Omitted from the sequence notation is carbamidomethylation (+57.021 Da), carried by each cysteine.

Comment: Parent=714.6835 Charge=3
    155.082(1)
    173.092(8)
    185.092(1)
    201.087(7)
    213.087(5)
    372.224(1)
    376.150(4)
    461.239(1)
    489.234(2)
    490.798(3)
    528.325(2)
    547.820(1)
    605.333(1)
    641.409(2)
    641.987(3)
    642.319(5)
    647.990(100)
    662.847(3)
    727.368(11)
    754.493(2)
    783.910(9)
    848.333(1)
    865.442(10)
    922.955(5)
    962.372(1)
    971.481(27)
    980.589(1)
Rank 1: AEPDYIEDDNPELIRPQK (high)
Modifications: none
Molecular formula: C93H144N24O34
Theoretical neutral mass: 2141.0277 Da
Precursor error: +0.5 ppm
Matched intensity: 94%
Bond coverage: 13 of 17
Residues the ladder does not order: A1-E2, P11-E12, P16-K18
Explained peaks:
  372.224 y(3)
  528.325 y(4)
  641.409 y(5)
  754.493 y(6)
  980.589 y(8)
  490.798 y(8)++
  547.820 y(9)++
  605.333 y(10)++
  662.847 y(11)++
  727.368 y(12)++
  783.910 y(13)++
  865.442 y(14)++
  922.955 y(15)++
  971.481 y(16)++
  647.990 y(16)+++
  201.087 b(2)
  173.092 a(2)
  185.092 PD-CO internal
  213.087 PD internal
  376.150 PDY internal
  489.234 PDYI internal

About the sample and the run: Conditions of this sample: run type: standard. Peptides were fragmented with HCD. These are synthetic peptides, not a digest.